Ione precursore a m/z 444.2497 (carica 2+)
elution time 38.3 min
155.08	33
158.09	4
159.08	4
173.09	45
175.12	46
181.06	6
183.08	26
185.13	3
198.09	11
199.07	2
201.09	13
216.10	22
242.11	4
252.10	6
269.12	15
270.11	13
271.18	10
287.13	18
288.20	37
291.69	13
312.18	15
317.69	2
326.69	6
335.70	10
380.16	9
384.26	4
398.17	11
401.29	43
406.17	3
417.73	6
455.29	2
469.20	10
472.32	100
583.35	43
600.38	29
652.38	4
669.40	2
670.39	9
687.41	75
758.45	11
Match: EASQALLR (firm, 99%)
Mods: none
Chemical formula: C37H66N12O13
Calculated monoisotopic mass: 886.4872 Da
Matched intensity: 85%
Bonds covered: 7 of 7
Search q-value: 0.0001
Observed mass: 886.485 Da
Residues whose order the peaks leave open: none
Fragment ions: 472.32 = y4+ | 687.41 = y6+ | 175.12 = y1+ | 173.09 = a2+ | 583.35 = y5-NH3+ | 401.29 = y3+ | 288.20 = y2+ | 600.38 = y5+ | 183.08 = b2-H2O+ | 216.10 = internal SQ | 287.13 = internal ASQ | 269.12 = internal ASQ-H2O | 201.09 = b2+ | 270.11 = b3-H2O+ | 198.09 = internal SQ-H2O | 398.17 = b4-H2O+ | 758.45 = y7+ | 271.18 = y2-NH3+ | 335.70 = y6-NH3++ | 469.20 = b5-H2O+ | 670.39 = y6-NH3+ | 158.09 = y1-NH3+ | 384.26 = y3-NH3+ | 159.08 = internal AS | 185.13 = internal AL | 455.29 = y4-NH3+ | 669.40 = y6-H2O+

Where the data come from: Sample source (organism): Marchantia polymorpha. The digestion used trypsin. The fragmentation method was HCD, and the measurements were made on Orbitrap Exploris 480.